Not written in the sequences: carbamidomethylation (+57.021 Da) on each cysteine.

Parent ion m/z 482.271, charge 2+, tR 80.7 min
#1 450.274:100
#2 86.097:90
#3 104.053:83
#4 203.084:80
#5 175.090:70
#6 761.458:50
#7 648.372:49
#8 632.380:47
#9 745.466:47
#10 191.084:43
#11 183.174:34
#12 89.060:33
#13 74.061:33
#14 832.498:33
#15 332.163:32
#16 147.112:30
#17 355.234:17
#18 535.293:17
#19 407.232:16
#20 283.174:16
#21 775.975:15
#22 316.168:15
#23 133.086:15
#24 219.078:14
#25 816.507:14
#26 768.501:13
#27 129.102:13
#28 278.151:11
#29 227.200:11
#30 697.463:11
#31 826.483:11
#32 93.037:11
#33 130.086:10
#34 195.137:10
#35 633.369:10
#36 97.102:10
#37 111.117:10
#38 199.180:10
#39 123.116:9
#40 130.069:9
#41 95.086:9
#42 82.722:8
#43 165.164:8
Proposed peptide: MAILQIM(ox)K (confidence 0.99)
Modifications: oxidation on M7; Theoretical neutral mass: 962.5293 Da; Matched intensity: 59%; Bond coverage: 6 of 7; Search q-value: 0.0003; From protein: Transcription intermediary factor 1-beta (TRIM28, Q13263); Precursor neutral mass: 962.527 Da
Interpreted peaks:
147.11,y1 +K
407.23,y3 +IM(ox)
535.29,y4 +Q
648.37,y5 +L
761.46,y6 +I
832.50,y7 +A
203.08,b2 +MA
316.17,b3 +I
129.10,y1-H2O
130.09,y1-NH3
697.46,y6-CH4SO
768.50,y7-CH4SO
175.09,a2
450.27,p-CH4SO(2+)
355.23,int(ILQ)
86.10,L/I immonium
104.05,M immonium

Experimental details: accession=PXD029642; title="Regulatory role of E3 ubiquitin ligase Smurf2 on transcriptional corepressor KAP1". Sample organism: Homo sapiens. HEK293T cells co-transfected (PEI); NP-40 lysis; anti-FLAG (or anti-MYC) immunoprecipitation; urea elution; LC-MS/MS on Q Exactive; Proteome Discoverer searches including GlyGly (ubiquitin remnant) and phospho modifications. Sample conditions: strain: HEK293T; material: cells; genotype: FLAG-KAP1 overexpression. Enzyme: trypsin. Instrument: Q Exactive; fragmentation: HCD.